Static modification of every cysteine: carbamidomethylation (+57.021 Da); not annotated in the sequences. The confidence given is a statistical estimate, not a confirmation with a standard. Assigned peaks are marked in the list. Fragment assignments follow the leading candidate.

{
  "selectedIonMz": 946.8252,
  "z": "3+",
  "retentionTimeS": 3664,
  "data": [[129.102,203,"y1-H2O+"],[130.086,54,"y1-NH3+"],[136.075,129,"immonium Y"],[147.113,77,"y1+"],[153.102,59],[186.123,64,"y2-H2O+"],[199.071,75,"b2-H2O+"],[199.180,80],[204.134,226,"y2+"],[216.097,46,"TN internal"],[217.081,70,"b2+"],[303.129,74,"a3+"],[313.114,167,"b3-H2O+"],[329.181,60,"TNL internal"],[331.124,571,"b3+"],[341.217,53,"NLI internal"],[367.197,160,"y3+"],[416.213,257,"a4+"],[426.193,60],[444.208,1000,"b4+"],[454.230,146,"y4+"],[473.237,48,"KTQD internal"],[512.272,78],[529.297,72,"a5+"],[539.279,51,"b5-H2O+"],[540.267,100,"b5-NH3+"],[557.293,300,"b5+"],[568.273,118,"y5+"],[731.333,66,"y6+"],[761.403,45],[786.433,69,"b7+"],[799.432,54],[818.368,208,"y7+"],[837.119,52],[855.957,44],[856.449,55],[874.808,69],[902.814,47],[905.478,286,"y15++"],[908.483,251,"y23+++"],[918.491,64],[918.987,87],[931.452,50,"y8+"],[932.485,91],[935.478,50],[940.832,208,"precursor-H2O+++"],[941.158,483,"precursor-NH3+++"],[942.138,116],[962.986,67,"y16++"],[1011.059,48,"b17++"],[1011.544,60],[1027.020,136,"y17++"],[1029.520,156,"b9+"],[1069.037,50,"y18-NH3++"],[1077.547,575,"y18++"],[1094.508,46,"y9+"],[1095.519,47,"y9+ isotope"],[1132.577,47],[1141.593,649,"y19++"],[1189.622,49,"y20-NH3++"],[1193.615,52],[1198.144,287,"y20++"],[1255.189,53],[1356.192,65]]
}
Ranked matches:
1) DTNLIKTQDVFTVIRYISYNSYGK [0.99]
Molecular formula: C129H200N32O40
Theoretical neutral mass: 2837.4600 Da
Share of listed intensity explained: 86%
Source protein: Glutamyl aminopeptidase (ENPEP, Q07075)
Precursor neutral mass: 2837.454 Da
Stretches of unproven order: V10-R15

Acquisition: This sample is of Homo sapiens origin. Digest: trypsin. The fragments were produced by HCD.